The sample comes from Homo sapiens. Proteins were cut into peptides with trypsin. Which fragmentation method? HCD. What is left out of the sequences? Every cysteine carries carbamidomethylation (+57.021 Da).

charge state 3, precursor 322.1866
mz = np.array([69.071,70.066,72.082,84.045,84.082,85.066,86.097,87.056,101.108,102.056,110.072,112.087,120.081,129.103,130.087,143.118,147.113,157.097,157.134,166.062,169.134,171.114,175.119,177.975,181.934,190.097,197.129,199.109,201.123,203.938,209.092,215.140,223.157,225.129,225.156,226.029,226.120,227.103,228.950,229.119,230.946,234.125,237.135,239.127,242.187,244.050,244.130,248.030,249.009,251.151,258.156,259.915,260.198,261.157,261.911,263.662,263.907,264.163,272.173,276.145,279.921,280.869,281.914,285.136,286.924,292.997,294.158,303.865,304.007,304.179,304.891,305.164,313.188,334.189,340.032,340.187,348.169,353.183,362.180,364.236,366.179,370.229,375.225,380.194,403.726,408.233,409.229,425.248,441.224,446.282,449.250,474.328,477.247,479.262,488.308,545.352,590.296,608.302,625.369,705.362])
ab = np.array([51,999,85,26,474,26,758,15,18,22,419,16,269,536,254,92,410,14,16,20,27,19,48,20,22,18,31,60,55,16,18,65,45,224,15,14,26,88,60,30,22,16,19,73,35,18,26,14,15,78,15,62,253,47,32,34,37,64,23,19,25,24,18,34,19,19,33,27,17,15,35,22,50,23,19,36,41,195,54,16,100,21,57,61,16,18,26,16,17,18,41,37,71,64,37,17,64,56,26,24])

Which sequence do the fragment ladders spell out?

In neutral form, the 3+ precursor at m/z 322.1866 has a mass of 963.538 Da.

y series, read from the C-terminus, starting from water plus a proton (19.018):
y1 147.113: +128.095 = K
y2 260.198: +113.085 = L/I
y3 375.225: +115.027 = D
y4 488.308: +113.083 = L/I
y5 625.369: +137.061 = H
From the last y ion to the whole peptide (MH+): 339.18 = a gap, not read here

b ions read from the N-terminal end; the starting point is a proton (1.007):
b2 227.103: +226.096 = a gap that may be E + P (this step gives no order)
b3 340.187: +113.084 = L/I
b4 477.247: +137.060 = H
b6 705.362: +228.115 = a gap that may be D + L/I, or E + V (this step gives no order)
From: last b ion; to: whole peptide (MH+ - H2O); difference: 241.17 = a gap that may be K + L/I (this step gives no order)

So far the sequence reads <gap 226.096>LHLDLK, with masses in place of the unread parts. Any L could be I.

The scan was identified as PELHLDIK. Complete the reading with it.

226.096 Da is PE, whose residues add up to 226.095.
The peptide's calculated mass is 963.539 Da.

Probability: 99%
Assigned peaks:
147.11: y(1)
260.20: y(2)
375.23: y(3)
488.31: y(4)
625.37: y(5)
313.19: y(5)++
227.10: b(2)
340.19: b(3)
477.25: b(4)
239.13: b(4)++
705.36: b(6)
353.18: b(6)++
129.10: y(1)-H2O
130.09: y(1)-NH3
242.19: y(2)-H2O
304.18: y(5)-H2O++
425.25: y(7)-H2O++
209.09: b(2)-H2O
199.11: a(2)
449.25: a(4)
201.12: internal LD-CO
223.16: internal LH-CO
229.12: internal LD
251.15: internal LH
364.24: internal LHL
366.18: internal HLD
380.19: internal ELH
479.26: internal LHLD
70.07: imm P
84.05: imm E-H2O
84.08: imm K-NH3
86.10: imm L/I
101.11: imm K
102.06: imm E
110.07: imm H